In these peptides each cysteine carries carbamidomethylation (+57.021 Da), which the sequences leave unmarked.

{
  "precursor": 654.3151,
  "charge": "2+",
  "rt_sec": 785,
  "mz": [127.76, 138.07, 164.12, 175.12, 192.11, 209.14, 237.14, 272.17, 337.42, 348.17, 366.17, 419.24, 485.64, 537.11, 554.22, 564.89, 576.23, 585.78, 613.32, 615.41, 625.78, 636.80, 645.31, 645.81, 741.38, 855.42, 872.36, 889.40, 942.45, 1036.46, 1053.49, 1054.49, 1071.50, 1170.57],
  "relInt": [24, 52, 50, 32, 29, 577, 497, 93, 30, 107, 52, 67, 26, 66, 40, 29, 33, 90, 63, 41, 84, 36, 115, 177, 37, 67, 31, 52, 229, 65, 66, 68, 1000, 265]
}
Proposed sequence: HVESNQGHFPR
Match confidence: 99%
Other possibilities: nothing close
Mods: none
Chemical formula: C56H82N20O17
Precursor mass error: -0.8 ppm
Intensity explained: 87%
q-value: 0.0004
Order taken from the database: G7-H8
Explained peaks: 175.12 (y1) | 209.14 (a2) | 237.14 (b2) | 272.17 (y2) | 348.17 (b3-18) | 366.17 (b3) | 419.24 (y3) | 585.78 (y10^2+) | 613.32 (y5) | 645.31 (p-18^2+) | 645.81 (p-17^2+) | 741.38 (y6) | 855.42 (y7) | 872.36 (b8-17) | 889.40 (b8) | 942.45 (y8) | 1036.46 (b9) | 1053.49 (y9-18) | 1054.49 (y9-17) | 1071.50 (y9) | 1170.57 (y10)

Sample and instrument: The proteins had been digested by trypsin. Instrument used: LTQ Orbitrap Elite. Fragmentation used: HCD.